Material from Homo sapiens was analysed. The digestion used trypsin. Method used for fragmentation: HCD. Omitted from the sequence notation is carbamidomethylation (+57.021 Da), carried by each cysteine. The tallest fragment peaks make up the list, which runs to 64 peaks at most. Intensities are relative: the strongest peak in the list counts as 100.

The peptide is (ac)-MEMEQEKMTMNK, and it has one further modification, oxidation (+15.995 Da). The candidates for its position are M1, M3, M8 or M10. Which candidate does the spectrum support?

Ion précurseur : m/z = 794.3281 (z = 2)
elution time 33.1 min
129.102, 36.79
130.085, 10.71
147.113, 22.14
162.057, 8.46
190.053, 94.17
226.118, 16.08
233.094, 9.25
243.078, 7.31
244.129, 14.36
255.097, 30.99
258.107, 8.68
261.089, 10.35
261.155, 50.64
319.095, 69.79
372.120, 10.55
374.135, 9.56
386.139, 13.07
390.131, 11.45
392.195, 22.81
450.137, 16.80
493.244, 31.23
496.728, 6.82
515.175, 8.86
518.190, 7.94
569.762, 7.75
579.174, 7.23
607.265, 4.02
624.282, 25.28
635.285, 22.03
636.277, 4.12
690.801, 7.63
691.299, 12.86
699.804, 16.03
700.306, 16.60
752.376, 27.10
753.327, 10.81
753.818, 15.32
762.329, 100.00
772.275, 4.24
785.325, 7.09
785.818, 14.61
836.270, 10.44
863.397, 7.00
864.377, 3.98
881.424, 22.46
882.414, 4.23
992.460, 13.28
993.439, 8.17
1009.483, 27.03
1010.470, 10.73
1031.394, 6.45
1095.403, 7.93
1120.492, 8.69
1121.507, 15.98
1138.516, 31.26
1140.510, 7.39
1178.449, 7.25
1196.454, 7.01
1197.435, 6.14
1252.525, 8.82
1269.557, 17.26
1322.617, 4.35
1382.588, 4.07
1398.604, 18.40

Fits M1, not M3: b1 at 190.053, b2 at 319.095 and y10++ at 635.285. Ion(s) b1 at 190.053, b2 at 319.095 and y9 at 1138.516: match for M1, no match for M8. A modification at M1 accounts for b1 at 190.053, b2 at 319.095 and y9 at 1138.516, whereas one at M10 does not. It sits on M1: (ac)-M(ox)EMEQEKMTMNK.

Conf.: high, 99%
Peaks accounted for: 147.113 y1 | 261.155 y2 | 392.195 y3 | 493.244 y4 | 624.282 y5 | 752.376 y6 | 881.424 y7 | 1009.483 y8 | 1138.516 y9 | 569.762 y9++ | 1269.557 y10 | 635.285 y10++ | 1398.604 y11 | 699.804 y11++ | 190.053 b1 | 319.095 b2 | 450.137 b3 | 579.174 b4 | 836.270 b6 | 1095.403 b8 | 1196.454 b9 | 129.102 y1-H2O | 130.085 y1-NH3 | 244.129 y2-NH3 | 607.265 y5-NH3 | 992.460 y8-NH3 | 496.728 y8-NH3++ | 1121.507 y9-NH3 | 1252.525 y10-NH3 | 690.801 y11-H2O++ | 691.299 y11-NH3++ | 255.097 b2-CH4SO | 386.139 b3-CH4SO | 772.275 b6-CH4SO | 1178.449 b9-H2O | 162.057 a1 | 762.329 p-CH4SO++ | 785.325 p-H2O++ | 785.818 p-NH3++ | 233.094 internal MT | 243.078 internal EM-H2O | 258.107 internal EQ | 261.089 internal EM | 372.120 internal EME-H2O | 390.131 internal EME | 518.190 internal EMEQ | 700.306 y11++ M+1